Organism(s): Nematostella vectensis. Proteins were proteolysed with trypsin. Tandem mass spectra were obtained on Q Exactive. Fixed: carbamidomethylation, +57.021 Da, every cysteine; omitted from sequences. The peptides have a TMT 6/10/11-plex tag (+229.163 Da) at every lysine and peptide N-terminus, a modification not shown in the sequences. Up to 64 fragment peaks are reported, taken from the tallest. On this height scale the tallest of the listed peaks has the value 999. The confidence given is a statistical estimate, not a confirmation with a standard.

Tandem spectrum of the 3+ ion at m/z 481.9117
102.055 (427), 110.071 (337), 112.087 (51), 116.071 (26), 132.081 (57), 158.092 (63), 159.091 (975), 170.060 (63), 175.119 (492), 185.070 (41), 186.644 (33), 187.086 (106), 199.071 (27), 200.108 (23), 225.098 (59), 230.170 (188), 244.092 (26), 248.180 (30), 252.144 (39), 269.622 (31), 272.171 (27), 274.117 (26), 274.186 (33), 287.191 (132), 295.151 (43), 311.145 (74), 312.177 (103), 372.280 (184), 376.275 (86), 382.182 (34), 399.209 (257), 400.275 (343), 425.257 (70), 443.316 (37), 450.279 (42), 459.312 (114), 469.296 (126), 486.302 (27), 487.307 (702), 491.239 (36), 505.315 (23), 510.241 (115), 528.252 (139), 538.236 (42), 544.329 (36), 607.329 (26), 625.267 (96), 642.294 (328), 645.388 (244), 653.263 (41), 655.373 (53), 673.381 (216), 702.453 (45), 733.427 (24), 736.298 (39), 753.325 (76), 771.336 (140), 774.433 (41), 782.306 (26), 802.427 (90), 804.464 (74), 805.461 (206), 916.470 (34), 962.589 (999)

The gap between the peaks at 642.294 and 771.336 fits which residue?
The interval measures 129.042 and matches glutamate (E), residue mass 129.043.

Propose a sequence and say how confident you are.
GISWENESHR
Est. probability: 0.99

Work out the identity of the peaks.
175.12 = y1 +R; 312.18 = y2 +H; 399.21 = y3 +S; 200.11 = y3^2; 528.25 = y4 +E; 642.29 = y5 +N; 771.34 = y6 +E; 287.19 = b1 +G; 400.28 = b2 +I; 487.31 = b3 +S; 673.38 = b4 +W; 802.43 = b5 +E; 916.47 = b6 +N; 158.09 = y1-17; 295.15 = y2-17; 382.18 = y3-17; 510.24 = y4-18; 625.27 = y5-17; 753.33 = y6-18; 469.30 = b3-18; 655.37 = b4-18; 372.28 = a2; 459.31 = a3; 645.39 = a4; 774.43 = a5; 225.10 = int SH; 244.09 = int EN; 274.12 = int SW; 102.06 = imm E; 110.07 = imm H; 112.09 = imm R-17; 159.09 = imm W; 230.17 = tag ion

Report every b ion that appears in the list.
b1, b2, b3, b4, b5 and b6.

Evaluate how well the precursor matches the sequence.
The calculated m/z is 481.9108, so the error is +1.9 ppm.